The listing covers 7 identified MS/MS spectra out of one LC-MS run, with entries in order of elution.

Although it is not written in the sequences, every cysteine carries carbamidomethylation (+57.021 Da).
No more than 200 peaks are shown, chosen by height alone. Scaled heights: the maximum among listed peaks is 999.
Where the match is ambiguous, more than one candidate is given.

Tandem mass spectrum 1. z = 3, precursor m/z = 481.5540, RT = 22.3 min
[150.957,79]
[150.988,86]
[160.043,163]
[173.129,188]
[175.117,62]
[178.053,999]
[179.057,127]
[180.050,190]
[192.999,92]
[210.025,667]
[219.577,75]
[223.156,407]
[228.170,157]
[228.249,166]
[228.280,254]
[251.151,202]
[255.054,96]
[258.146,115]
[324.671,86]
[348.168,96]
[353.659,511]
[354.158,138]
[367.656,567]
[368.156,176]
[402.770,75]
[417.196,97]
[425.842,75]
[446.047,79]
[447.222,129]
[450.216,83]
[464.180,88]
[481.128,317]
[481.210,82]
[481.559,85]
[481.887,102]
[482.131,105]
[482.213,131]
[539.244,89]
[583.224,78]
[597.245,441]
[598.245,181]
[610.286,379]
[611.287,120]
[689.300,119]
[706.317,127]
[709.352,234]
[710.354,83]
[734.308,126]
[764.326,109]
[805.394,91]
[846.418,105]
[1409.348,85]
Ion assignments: 223.156 (a2+), 251.151 (b2+), 258.146 (y2-H2O+), 348.168 (b3-H2O+), 367.656 (b6++), 368.156 (b6++ isotope), 417.196 (b7++), 447.222 (y4+), 450.216 (y8-H2O++), 464.180 (internal YGNE), 481.559 (precursor+++), 539.244 (y9++), 597.245 (b5+), 598.245 (b5+ isotope), 610.286 (y5+), 611.287 (y5+ isotope), 709.352 (y6+), 710.354 (y6+ isotope), 734.308 (b6+), 846.418 (y7+)
Sequence: HIDCAHVYGNEK (99%)
Elemental formula: C61H91N19O20S
Matched intensity: 40%
Bond coverage: 6 of 11

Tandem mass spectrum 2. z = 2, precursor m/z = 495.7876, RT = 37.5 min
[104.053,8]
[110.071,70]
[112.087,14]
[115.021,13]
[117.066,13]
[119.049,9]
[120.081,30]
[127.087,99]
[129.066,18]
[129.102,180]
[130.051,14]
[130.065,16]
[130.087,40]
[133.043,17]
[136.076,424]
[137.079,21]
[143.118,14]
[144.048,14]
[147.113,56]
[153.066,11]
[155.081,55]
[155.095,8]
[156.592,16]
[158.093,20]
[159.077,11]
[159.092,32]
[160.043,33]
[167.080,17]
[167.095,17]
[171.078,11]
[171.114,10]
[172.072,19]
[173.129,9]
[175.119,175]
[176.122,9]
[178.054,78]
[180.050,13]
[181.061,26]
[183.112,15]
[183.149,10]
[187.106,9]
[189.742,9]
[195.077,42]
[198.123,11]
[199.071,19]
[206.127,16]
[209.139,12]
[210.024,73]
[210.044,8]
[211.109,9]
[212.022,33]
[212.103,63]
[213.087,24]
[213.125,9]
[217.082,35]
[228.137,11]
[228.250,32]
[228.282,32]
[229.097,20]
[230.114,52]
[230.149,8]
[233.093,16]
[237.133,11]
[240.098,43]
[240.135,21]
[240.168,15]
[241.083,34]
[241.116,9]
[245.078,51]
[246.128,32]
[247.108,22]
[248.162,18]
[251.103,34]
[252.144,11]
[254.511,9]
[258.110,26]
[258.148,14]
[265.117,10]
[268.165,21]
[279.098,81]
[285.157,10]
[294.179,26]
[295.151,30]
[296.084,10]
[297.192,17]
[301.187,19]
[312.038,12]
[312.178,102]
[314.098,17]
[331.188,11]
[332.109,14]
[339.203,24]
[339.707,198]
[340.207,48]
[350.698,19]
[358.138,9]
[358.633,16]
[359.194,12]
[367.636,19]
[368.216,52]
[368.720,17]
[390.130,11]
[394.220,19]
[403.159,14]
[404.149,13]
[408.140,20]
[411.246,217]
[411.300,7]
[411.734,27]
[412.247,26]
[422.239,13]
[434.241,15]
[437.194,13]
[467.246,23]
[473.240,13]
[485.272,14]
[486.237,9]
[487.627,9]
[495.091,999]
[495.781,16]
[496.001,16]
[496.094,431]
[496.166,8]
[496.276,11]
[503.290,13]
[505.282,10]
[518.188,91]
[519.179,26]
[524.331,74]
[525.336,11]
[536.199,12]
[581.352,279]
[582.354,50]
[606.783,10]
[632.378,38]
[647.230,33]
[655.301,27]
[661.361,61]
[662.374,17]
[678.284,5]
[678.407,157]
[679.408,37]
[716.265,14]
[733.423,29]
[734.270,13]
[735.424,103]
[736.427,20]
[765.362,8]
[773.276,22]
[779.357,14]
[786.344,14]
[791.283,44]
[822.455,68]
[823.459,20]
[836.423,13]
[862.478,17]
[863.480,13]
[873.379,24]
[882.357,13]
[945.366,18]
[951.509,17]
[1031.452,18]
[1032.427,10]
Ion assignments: 120.081 (immonium F), 129.102 (y1-H2O+), 130.087 (y1-NH3+), 147.113 (y1+), 230.149 (a2+), 240.135 (b2-H2O+), 241.116 (b2-NH3+), 258.148 (b2+), 268.165 (y4++), 294.179 (y2+), 359.194 (b3+), 422.239 (y3+), 495.781 (precursor++), 632.378 (y5+), 733.423 (y6+), 862.478 (y7+), 863.480 (y7+ isotope)
Sequence: KETPLQFK (90%)
Elemental formula: C46H75N11O13
Matched intensity: 8%
Bond coverage: 7 of 7

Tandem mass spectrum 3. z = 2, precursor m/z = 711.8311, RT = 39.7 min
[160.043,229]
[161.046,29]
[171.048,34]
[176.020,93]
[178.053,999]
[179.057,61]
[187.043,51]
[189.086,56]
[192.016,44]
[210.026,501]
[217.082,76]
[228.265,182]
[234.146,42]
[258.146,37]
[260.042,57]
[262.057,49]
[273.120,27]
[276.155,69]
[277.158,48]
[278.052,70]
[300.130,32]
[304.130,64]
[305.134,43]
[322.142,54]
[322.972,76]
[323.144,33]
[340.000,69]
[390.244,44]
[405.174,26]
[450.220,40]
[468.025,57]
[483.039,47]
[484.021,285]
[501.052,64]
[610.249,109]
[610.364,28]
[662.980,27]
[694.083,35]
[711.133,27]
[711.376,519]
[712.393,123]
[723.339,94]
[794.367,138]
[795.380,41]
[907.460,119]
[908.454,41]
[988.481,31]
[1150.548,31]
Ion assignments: 189.086 (a2+), 217.082 (b2+), 234.146 (y2+), 450.220 (y4+), 610.249 (y5+), 723.339 (y6+), 794.367 (y7+), 907.460 (y8+)
Sequence: SENGQLAICSESK (99%)
Elemental formula: C56H95N17O24S
Matched intensity: 13%
Bond coverage: 7 of 12

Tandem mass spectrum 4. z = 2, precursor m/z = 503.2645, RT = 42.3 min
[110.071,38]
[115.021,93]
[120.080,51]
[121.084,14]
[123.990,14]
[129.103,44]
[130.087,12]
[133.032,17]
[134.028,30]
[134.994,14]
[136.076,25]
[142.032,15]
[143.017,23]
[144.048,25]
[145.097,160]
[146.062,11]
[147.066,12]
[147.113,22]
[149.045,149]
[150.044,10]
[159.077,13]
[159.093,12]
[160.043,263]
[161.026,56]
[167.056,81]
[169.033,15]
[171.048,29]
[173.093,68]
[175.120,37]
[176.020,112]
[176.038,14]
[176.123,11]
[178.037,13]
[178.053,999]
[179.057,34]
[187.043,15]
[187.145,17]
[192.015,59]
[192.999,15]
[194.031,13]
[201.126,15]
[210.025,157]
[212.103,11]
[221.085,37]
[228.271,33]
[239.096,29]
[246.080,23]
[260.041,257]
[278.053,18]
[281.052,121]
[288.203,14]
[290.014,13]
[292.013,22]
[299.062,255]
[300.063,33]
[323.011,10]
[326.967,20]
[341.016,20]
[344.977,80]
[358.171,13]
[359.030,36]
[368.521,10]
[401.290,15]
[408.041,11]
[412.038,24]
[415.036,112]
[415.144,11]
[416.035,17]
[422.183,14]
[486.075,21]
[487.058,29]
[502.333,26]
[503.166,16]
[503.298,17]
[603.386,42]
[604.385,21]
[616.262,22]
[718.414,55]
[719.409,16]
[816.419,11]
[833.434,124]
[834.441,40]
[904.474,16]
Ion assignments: 145.097 (a2+), 173.093 (b2+), 175.120 (y1+), 176.123 (y1+ isotope), 288.203 (y2+), 401.290 (y3+), 603.386 (y5+), 604.385 (y5+ isotope), 718.414 (y6+), 816.419 (y7-NH3+), 833.434 (y7+), 834.441 (y7+ isotope), 904.474 (y8+)
Sequence: TADDTTLIR (90%)
Elemental formula: C41H72N12O17
Matched intensity: 14%
Bond coverage: 7 of 8

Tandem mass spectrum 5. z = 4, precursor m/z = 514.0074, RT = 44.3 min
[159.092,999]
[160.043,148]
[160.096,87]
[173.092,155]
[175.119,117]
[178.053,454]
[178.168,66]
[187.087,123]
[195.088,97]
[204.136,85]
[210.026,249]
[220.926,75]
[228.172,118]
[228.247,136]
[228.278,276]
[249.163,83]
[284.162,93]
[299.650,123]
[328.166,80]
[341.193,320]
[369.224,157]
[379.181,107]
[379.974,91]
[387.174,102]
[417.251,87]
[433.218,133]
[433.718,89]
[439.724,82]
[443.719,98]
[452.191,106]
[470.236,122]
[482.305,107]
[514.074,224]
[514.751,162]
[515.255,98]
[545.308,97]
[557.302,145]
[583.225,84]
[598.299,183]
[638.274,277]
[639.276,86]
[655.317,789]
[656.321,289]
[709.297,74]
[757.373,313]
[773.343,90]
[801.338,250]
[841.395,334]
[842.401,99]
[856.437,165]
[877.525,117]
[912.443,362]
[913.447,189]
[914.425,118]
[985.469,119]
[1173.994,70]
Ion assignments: 159.092 (immonium W), 160.096 (immonium W isotope), 195.088 (internal HG), 204.136 (y2+), 228.172 (b2+), 299.650 (y6++), 328.166 (y7++), 341.193 (y3+), 470.236 (y4+), 598.299 (y6+), 655.317 (y7+), 656.321 (y7+ isotope), 841.395 (y8+), 842.401 (y8+ isotope), 912.443 (y9+), 913.447 (y9+ isotope)
Sequence: VKPAHSVCYVAWGGAEHGK (90%)
Elemental formula: C92H137N27O25S
Matched intensity: 43%
Bond coverage: 8 of 18

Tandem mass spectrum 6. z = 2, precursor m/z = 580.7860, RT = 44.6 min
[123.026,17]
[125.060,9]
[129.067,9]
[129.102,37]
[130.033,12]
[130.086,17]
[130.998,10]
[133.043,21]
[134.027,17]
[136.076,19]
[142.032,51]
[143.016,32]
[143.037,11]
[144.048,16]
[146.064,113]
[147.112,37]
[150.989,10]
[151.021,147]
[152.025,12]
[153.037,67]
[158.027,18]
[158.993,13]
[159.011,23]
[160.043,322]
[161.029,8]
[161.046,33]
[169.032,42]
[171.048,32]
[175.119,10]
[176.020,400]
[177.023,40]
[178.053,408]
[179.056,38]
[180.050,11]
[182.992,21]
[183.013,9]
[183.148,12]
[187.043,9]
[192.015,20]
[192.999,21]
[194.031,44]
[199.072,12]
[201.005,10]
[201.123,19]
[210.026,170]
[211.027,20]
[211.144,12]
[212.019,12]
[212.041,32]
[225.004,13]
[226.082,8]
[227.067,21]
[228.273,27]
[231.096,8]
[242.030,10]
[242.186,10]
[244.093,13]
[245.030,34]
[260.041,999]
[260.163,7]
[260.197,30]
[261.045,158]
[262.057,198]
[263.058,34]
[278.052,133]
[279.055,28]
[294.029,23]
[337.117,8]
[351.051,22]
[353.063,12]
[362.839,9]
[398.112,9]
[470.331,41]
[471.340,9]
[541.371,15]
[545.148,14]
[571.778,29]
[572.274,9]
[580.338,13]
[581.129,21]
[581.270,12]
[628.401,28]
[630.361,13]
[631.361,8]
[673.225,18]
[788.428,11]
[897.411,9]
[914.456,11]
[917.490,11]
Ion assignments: 129.102 (y1-H2O+), 130.086 (y1-NH3+), 133.043 (immonium C(cam)), 147.112 (y1+), 226.082 (b2-H2O+), 227.067 (b2-NH3+), 242.186 (y2-H2O+), 244.093 (b2+), 260.197 (y2+), 470.331 (y4+), 541.371 (y5+), 571.778 (precursor-H2O++), 628.401 (y6+), 673.225 (b6-H2O+), 788.428 (y7+), 917.490 (y8+)
Sequence: QDECSAPILK (90%)
Elemental formula: C48H81N13O18S
Matched intensity: 8%
Bond coverage: 7 of 9

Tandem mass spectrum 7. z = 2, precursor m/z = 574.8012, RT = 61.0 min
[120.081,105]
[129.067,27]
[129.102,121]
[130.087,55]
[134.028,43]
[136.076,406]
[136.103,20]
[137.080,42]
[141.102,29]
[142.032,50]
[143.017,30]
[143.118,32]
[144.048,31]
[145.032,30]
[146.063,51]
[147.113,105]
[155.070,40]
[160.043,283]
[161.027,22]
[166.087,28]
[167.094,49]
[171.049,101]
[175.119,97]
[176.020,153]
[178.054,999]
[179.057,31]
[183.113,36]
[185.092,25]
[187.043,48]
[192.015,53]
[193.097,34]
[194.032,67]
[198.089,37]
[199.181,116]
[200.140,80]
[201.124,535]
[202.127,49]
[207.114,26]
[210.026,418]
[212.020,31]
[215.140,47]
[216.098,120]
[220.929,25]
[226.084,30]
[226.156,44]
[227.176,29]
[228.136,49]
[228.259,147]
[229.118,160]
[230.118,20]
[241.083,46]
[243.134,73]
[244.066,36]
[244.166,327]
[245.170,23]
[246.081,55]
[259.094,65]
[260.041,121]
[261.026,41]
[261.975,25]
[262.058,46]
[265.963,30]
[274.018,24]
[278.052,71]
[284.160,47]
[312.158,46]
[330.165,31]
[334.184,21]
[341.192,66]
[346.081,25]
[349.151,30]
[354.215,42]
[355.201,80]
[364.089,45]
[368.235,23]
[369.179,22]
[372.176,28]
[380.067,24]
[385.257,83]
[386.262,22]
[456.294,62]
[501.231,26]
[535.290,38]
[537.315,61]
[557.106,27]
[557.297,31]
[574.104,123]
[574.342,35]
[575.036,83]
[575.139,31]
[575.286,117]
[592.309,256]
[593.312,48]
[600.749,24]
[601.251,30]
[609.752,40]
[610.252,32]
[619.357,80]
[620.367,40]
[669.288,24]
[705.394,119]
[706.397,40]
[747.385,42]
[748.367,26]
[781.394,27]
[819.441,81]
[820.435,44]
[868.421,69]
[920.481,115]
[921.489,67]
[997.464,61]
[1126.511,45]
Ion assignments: 129.102 (y1-H2O+), 130.087 (y1-NH3+), 136.076 (immonium Y), 137.080 (immonium Y isotope), 147.113 (y1+), 201.124 (a2+), 202.127 (a2+ isotope), 226.156 (y2-H2O+), 229.118 (b2+), 244.166 (y2+), 245.170 (y2+ isotope), 312.158 (b3-H2O+), 330.165 (b3+), 349.151 (internal GYQ), 354.215 (y3-H2O+), 355.201 (y3-NH3+), 535.290 (y4+), 557.297 (b5+), 592.309 (y5+), 593.312 (y5+ isotope), 705.394 (y6+), 706.397 (y6+ isotope), 819.441 (y7+), 920.481 (y8+), 921.489 (y8+ isotope)
Sequence: DLTNLGYQPK (99%)
Elemental formula: C51H81N13O17
Matched intensity: 33%
Bond coverage: 7 of 9

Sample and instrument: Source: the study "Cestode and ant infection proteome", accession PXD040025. The sample analysed here came from Temnothorax nylanderi. enzyme=trypsin. The spectra come from Q Exactive HF, and fragmentation was by HCD.